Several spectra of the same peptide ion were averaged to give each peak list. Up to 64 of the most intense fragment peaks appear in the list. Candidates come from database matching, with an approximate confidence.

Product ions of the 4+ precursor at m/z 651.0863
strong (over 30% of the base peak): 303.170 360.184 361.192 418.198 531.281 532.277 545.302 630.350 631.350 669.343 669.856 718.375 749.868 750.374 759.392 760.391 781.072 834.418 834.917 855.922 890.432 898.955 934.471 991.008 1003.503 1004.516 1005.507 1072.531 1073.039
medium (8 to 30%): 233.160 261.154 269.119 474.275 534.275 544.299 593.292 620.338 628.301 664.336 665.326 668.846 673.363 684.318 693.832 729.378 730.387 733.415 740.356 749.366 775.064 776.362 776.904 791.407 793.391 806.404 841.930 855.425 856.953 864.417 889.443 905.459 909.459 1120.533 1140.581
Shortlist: {"FIPVYLAQ(deam)GILQ(deam)HDPFEVLDQ(deam)R": "near certain"}
Monoisotopic mass: 2600.3163 Da
Bond coverage: 11 of 21
Residues the ladder does not order: F1-I2, P3-V4, A7-Q8, L11-D14, P15-F16, L19-R22
Annotated peaks: 532.277 = y4; 631.350 = y5; 760.391 = y6; 1004.516 = y8; 749.868 = y12²⁺; 806.404 = y13²⁺; 834.917 = y14²⁺; 1073.039 = y18²⁺; 781.072 = y20³⁺; 261.154 = b2; 620.338 = b5; 733.415 = b6; 889.443 = y7-H2O; 890.432 = y7-NH3; 684.318 = y11-H2O²⁺; 1140.581 = b20-H2O²⁺; 233.160 = a2; 673.363 = internal PVYLAQ(deam); 750.374 = y12²⁺ isotope; 1005.507 = y8 isotope

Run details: The sample was taken from Zea mays. Fragmentation technique: CID.